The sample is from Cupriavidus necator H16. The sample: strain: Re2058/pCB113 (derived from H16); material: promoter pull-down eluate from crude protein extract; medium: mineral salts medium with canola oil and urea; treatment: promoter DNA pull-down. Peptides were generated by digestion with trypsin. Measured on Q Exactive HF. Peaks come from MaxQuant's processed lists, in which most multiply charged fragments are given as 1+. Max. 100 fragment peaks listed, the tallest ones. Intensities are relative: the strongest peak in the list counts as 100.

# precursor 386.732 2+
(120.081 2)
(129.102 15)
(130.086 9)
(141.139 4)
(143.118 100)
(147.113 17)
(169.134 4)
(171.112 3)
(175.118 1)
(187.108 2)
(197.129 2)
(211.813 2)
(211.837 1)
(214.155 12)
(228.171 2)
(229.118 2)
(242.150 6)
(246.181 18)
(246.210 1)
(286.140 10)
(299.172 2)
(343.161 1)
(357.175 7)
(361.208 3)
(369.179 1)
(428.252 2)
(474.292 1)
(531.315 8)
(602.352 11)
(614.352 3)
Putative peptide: [Carbamidomethyl]-IAGLDVK
Reliability: 90%
Lower-ranked matches: nothing close
Bond coverage: 6 of 6
Source protein: Chaperone protein DnaK (dnaK, Q0K757)
Location: 160-166
Neutral mass: 771.449 Da
Order not fixed by the main ion series: none
Peak labels: 147.11 y1; 246.18 y2; 361.21 y3; 474.29 y4; 531.32 y5; 602.35 y6; 171.11 b1; 242.15 b2; 299.17 b3; 129.10 y1-H2O; 130.09 y1-NH3; 228.17 y2-H2O; 143.12 a1; 214.16 a2; 229.12 internal LD; 286.14 internal GLD; 357.18 internal AGLD